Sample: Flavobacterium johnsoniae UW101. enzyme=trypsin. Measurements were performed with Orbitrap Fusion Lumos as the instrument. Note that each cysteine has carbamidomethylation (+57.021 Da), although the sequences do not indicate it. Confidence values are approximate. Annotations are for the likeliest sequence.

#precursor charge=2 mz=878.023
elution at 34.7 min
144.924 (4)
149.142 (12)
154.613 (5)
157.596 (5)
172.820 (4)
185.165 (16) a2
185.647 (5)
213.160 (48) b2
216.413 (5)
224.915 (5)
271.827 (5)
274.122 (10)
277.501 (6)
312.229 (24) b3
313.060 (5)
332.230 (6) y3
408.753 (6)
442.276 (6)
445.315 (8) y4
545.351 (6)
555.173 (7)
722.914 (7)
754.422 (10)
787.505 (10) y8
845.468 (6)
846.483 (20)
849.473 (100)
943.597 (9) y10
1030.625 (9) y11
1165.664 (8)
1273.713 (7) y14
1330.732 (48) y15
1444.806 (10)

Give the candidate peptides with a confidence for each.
{"LVVLGGGESGVGTAILGKK": "99%"}

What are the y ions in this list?
y3, y4, y8, y10, y11, y14 and y15.

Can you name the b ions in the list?
b2 and b3.

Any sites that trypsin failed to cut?
1: after K18.